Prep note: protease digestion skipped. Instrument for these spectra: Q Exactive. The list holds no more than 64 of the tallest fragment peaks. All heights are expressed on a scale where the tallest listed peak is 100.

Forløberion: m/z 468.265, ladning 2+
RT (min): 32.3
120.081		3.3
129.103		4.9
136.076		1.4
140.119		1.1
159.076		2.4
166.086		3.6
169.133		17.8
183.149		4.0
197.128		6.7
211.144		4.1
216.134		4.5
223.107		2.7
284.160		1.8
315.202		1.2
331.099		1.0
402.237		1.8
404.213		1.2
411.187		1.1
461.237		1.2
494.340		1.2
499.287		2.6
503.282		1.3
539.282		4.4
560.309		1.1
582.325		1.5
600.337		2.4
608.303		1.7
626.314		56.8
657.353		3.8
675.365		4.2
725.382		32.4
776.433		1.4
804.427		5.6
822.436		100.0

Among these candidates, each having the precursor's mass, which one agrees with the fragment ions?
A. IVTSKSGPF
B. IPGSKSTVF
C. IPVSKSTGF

Answer: C
Matching b and y ions: 2 for A, 4 for B and 8 for C.

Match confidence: 0.99
Explained peaks: 822.436 [y8], 626.314 [y6], 725.382 [y7], 169.133 [int PV-CO], 197.128 [int PV], 804.427 [y8-H2O], 216.134 [int SK], 539.282 [y5], 211.144 [b2], 183.149 [a2], 166.086 [y1], 120.081 [immonium F], 223.107 [y2], 499.287 [int PVSKS], 600.337 [int PVSKST], 159.076 [int TG], 284.160 [int PVS], 402.237 [int VSKS], 608.303 [y6-H2O], 404.213 [int SKST], 315.202 [int VSK], 411.187 [y4]